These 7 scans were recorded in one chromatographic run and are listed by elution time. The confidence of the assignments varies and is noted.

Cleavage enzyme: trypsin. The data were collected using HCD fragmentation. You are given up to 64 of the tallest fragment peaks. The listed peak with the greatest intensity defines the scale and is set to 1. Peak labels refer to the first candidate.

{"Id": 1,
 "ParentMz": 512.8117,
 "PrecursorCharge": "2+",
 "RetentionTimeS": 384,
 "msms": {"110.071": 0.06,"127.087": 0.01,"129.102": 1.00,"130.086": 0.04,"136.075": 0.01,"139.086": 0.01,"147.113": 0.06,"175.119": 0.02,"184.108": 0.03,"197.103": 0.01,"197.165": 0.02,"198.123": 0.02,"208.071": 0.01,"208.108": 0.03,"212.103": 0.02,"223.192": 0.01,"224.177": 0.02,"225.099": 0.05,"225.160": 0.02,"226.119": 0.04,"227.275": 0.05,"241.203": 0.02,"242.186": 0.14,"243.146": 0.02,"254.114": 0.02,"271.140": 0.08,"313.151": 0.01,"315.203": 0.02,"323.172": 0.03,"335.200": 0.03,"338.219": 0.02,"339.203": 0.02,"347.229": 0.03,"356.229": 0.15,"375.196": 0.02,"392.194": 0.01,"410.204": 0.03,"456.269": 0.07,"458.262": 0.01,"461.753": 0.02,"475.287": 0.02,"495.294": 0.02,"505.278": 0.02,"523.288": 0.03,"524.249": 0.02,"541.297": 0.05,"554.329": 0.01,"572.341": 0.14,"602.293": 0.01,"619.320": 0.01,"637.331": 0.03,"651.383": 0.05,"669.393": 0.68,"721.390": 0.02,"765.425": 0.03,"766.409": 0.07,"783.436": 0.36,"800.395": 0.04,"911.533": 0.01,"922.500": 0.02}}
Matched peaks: 147.113 is y1 +K | 347.229 is y3 +SL | 475.287 is y4 +Q | 572.341 is y5 +P | 669.393 is y6 +P | 335.200 is y6++ | 783.436 is y7 +N | 911.533 is y8 +K | 456.269 is y8++ | 242.186 is b2 +LK | 356.229 is b3 +N | 765.425 is b7 | 129.102 is y1-H2O | 130.086 is y1-NH3 | 458.262 is y4-NH3 | 554.329 is y5-H2O | 651.383 is y6-H2O | 766.409 is y7-NH3 | 224.177 is b2-H2O | 225.160 is b2-NH3 | 338.219 is b3-H2O | 339.203 is b3-NH3 | 184.108 is int NP-CO | 198.123 is int PQ-CO | 212.103 is int NP | 226.119 is int PQ | 243.146 is int KN | 313.151 is int PQS | 323.172 is int PPQ | 410.204 is int PPQS | 523.288 is int PPQSL
Peptide candidates: {"LKNPPQSLK": "confident"}
Backbone bonds with an ion: 8 of 8
Neutral mass: 1023.609 Da
Stretches of unproven order: none

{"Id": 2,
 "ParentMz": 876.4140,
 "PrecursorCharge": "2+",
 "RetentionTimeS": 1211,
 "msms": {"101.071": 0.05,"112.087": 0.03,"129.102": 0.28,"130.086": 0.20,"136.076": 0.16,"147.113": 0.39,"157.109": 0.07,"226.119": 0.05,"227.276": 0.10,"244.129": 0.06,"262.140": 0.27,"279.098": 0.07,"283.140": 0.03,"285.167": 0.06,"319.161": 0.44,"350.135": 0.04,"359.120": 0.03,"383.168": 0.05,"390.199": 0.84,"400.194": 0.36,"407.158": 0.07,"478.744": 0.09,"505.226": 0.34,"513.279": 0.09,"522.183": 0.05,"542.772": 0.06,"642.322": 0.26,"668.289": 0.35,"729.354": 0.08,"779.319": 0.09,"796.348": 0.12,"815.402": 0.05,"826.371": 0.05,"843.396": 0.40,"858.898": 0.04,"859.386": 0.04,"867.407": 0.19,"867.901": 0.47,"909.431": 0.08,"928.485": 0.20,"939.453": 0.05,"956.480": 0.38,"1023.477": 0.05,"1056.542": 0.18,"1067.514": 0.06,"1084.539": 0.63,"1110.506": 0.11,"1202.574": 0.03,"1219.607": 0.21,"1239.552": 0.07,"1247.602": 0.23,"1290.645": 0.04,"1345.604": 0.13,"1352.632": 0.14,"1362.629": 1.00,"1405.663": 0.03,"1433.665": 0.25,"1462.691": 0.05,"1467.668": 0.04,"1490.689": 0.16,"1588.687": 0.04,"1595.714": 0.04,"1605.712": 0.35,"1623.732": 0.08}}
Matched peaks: 147.113 is y1 +K | 262.140 is y2 +D | 319.161 is y3 +G | 390.199 is y4 +A | 505.226 is y5 +D | 668.289 is y6 +Y | 796.348 is y7 +Q | 909.431 is y8 +L | 1023.477 is y9 +N | 1110.506 is y10 +S | 1239.552 is y11 +E | 1352.632 is y12 +I | 1467.668 is y13 +D | 1595.714 is y14 +Q | 285.167 is b2 +RQ | 400.194 is b3 +D | 513.279 is b4 +I | 642.322 is b5 +E | 729.354 is b6 +S | 843.396 is b7 +N | 956.480 is b8 +L | 478.744 is b8++ | 1084.539 is b9 +Q | 542.772 is b9++ | 1247.602 is b10 +Y | 1362.629 is b11 +D | 1433.665 is b12 +A | 1490.689 is b13 +G | 1605.712 is b14 +D | 129.102 is y1-H2O | 130.086 is y1-NH3 | 244.129 is y2-H2O | 779.319 is y7-NH3 | 383.168 is b3-NH3 | 826.371 is b7-NH3 | 939.453 is b8-NH3 | 1067.514 is b9-NH3 | 1345.604 is b11-NH3 | 1588.687 is b14-NH3 | 815.402 is a7 | 928.485 is a8 | 1056.542 is a9 | 1219.607 is a10 | 1405.663 is a12 | 1462.691 is a13 | 867.407 is prec-H2O++ | 867.901 is prec-NH3++ | 279.098 is int YD | 350.135 is int YDA | 359.120 is int DAGD | 407.158 is int QYD | 101.071 is imm. Q | 112.087 is imm. R-NH3 | 136.076 is imm. Y
Peptide candidates: {"RQDIESNLQYDAGDK": "confident"}
Backbone bonds with an ion: 14 of 14
Neutral mass: 1750.813 Da
Stretches of unproven order: none

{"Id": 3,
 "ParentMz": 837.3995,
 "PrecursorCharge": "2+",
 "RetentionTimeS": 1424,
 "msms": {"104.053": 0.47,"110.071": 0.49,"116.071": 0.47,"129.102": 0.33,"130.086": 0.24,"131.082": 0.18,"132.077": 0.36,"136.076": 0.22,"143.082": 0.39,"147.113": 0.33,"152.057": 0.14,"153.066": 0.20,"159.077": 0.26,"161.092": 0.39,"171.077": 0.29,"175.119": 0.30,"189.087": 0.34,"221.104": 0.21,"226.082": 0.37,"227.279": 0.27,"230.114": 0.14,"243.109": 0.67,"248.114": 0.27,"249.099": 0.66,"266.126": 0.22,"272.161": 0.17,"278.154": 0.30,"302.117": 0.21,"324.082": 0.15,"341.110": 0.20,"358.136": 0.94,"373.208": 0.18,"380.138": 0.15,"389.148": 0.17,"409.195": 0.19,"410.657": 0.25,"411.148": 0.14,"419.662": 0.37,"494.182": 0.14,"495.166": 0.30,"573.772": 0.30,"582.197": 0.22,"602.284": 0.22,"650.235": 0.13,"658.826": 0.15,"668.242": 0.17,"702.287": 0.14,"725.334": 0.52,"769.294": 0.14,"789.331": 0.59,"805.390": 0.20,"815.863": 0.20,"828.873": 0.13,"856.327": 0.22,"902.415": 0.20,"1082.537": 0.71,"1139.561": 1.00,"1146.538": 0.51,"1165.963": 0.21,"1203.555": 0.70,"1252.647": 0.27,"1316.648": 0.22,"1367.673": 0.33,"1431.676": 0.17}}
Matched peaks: 175.119 is y1 +R | 789.331 is y6 | 902.415 is y7 +I | 1146.538 is y9 +PF | 573.772 is y9++ | 1203.555 is y10 +G | 602.284 is y10++ | 1316.648 is y11 +L | 658.826 is y11++ | 1431.676 is y12 +D | 243.109 is b2 +NQ | 358.136 is b3 +D | 725.334 is y6-CH4SO | 1082.537 is y9-CH4SO | 1139.561 is y10-CH4SO | 1252.647 is y11-CH4SO | 1367.673 is y12-CH4SO | 226.082 is b2-NH3 | 341.110 is b3-NH3 | 805.390 is prec-CH4SO++ | 828.873 is prec-NH3++ | 104.053 is imm. M | 110.071 is imm. H
Peptide candidates: {"NQDLGPFISHEM[Oxidation]NR": "fairly confident"}
Backbone bonds with an ion: 7 of 13
Neutral mass: 1672.784 Da
Stretches of unproven order: N1-Q2, P6-F7, S9-N13

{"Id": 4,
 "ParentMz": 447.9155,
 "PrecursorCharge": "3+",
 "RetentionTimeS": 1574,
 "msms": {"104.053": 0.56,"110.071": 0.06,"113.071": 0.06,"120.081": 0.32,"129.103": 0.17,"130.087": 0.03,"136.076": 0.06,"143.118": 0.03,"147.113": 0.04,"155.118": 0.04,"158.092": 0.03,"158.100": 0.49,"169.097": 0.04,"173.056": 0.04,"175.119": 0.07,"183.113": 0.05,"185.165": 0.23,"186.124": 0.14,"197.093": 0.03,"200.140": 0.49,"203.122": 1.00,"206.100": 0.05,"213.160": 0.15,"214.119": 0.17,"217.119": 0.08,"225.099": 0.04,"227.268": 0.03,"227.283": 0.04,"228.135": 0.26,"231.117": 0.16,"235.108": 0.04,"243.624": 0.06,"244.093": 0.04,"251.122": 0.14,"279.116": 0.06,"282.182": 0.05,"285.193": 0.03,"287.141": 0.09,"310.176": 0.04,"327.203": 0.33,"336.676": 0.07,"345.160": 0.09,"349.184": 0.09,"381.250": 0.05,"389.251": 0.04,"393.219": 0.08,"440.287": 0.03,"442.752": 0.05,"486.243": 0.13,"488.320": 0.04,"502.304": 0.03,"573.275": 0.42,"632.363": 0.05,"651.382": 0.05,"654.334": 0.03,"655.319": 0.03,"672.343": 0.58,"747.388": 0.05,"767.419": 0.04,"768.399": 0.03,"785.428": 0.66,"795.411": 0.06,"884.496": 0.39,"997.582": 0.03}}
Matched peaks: 175.119 is y1 +R | 349.184 is y3 +SS | 486.243 is y4 +H | 243.624 is y4++ | 573.275 is y5 +S | 287.141 is y5++ | 672.343 is y6 +V | 336.676 is y6++ | 785.428 is y7 +I | 393.219 is y7++ | 884.496 is y8 +V | 442.752 is y8++ | 997.582 is y9 +L | 231.117 is b2 +MV | 345.160 is b3 +N | 158.092 is y1-NH3 | 654.334 is y6-H2O | 655.319 is y6-NH3 | 767.419 is y7-H2O | 768.399 is y7-NH3 | 203.122 is a2 | 185.165 is int LV-CO | 186.124 is int VN-CO | 200.140 is int NL-CO | 213.160 is int LV | 214.119 is int VN | 225.099 is int SH | 228.135 is int NL | 327.203 is int VNL | 440.287 is int NLVI | 104.053 is imm. M | 110.071 is imm. H
Peptide candidates: {"MVNLVIVSHSSR": "confident"}
Backbone bonds with an ion: 9 of 11
Neutral mass: 1340.725 Da
Stretches of unproven order: M1-V2
Probably mixed in: DGAYVTLR, 2+, precursor 447.74. Ions: 173.056 is b2 | 244.093 is b3 | 389.251 is y3 | 488.320 is y4 | 651.382 is y5

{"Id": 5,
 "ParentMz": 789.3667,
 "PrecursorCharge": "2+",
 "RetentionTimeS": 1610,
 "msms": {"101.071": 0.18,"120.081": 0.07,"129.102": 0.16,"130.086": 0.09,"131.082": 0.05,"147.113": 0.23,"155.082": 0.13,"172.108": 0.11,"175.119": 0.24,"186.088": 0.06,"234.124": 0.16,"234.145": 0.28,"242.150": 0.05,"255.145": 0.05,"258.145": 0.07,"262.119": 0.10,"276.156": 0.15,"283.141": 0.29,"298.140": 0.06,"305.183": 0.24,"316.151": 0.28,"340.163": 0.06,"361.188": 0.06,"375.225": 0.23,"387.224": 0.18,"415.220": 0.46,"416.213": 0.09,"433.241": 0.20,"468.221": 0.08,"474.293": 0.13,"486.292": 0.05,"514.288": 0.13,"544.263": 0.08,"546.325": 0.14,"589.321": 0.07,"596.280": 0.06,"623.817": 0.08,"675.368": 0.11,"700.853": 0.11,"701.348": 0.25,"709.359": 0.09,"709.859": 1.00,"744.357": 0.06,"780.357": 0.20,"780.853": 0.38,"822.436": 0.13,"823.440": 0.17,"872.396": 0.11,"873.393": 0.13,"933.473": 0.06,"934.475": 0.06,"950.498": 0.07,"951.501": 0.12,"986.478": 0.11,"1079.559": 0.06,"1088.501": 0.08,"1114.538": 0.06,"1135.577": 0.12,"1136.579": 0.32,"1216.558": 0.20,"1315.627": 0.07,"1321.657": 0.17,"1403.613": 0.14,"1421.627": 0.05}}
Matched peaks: 175.119 is y1 +R | 1421.627 is y12 | 1403.613 is b12 | 780.357 is prec-H2O++ | 780.853 is prec-NH3++
Peptide candidates: {"RENELEEAVMSDR": "tentative", "MGDDDVDRELREK": "doubtful"}
More than one sequence is compatible with the scan.
Neutral mass: 1576.719 Da

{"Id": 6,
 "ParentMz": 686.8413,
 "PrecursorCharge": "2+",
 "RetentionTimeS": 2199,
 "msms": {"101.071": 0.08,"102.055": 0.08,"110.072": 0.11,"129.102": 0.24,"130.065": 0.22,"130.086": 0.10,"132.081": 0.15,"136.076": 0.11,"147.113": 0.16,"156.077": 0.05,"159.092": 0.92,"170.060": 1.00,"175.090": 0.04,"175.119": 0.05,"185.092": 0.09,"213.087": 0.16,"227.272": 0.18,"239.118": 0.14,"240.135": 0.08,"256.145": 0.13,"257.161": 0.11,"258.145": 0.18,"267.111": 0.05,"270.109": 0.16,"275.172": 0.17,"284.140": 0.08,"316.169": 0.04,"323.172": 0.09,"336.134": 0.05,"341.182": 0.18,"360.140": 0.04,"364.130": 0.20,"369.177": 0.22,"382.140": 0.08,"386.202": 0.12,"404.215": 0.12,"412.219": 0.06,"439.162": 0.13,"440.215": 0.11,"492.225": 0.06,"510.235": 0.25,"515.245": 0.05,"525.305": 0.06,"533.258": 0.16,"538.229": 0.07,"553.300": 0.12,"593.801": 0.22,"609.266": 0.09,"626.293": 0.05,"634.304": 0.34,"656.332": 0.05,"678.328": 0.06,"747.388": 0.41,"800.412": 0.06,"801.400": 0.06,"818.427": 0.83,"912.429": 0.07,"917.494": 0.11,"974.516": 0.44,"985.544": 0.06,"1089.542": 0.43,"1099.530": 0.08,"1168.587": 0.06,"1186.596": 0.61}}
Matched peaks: 147.113 is y1 +K | 275.172 is y2 +Q | 404.215 is y3 +E | 533.258 is y4 +E | 634.304 is y5 +T | 747.388 is y6 +L | 818.427 is y7 +A | 917.494 is y8 +V | 974.516 is y9 +G | 1089.542 is y10 +D | 1186.596 is y11 +P | 593.801 is y11++ | 284.140 is b2 +WP | 626.293 is b6 | 129.102 is y1-H2O | 130.086 is y1-NH3 | 257.161 is y2-H2O | 258.145 is y2-NH3 | 386.202 is y3-H2O | 515.245 is y4-H2O | 800.412 is y7-H2O | 801.400 is y7-NH3 | 1168.587 is y11-H2O | 256.145 is a2 | 678.328 is prec-NH3++ | 185.092 is int PD-CO | 213.087 is int PD | 270.109 is int PDG | 360.140 is int TEE | 369.177 is int PDGV | 440.215 is int PDGVA | 553.300 is int PDGVAL | 101.071 is imm. Q | 102.055 is imm. E | 159.092 is imm. W
Peptide candidates: {"WPDGVALTEEQK": "confident"}
Backbone bonds with an ion: 11 of 11
Neutral mass: 1371.668 Da
Stretches of unproven order: none

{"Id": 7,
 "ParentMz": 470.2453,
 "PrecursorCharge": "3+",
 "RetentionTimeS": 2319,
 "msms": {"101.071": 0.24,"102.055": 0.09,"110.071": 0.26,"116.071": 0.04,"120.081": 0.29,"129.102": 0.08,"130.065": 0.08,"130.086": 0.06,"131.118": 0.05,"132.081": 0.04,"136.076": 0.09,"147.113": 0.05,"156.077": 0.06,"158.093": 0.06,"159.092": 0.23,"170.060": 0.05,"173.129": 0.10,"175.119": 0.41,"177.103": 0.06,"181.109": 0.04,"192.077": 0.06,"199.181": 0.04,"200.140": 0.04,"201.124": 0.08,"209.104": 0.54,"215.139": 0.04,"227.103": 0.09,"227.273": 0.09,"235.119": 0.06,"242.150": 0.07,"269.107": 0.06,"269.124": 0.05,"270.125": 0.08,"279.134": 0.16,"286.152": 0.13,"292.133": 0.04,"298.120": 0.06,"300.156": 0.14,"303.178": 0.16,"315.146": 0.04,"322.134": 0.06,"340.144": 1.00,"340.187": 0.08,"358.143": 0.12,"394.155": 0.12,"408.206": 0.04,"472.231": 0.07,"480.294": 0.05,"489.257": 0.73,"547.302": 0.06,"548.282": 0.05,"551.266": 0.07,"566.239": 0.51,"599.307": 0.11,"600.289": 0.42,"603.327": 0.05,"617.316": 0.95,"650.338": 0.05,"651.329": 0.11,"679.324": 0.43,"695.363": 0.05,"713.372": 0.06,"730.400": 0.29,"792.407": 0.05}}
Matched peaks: 175.119 is y1 +R | 303.178 is y2 +Q | 489.257 is y3 +W | 617.316 is y4 +Q | 730.400 is y5 +L | 209.104 is b2 +AH | 340.144 is b3 +M | 566.239 is b5 +PE | 679.324 is b6 +I | 792.407 is b7 +L | 158.093 is y1-NH3 | 286.152 is y2-NH3 | 472.231 is y3-NH3 | 599.307 is y4-H2O | 600.289 is y4-NH3 | 713.372 is y5-NH3 | 322.134 is b3-H2O | 181.109 is a2 | 651.329 is a6 | 227.103 is int PE | 242.150 is int LQ | 269.107 is int HM | 315.146 is int QW | 340.187 is int PEI | 358.143 is int MPE | 101.071 is imm. Q | 102.055 is imm. E | 110.071 is imm. H | 159.092 is imm. W
Peptide candidates: {"AHMPEILQWQR": "confident"}
Backbone bonds with an ion: 8 of 10
Neutral mass: 1407.714 Da
Stretches of unproven order: A1-H2, P4-E5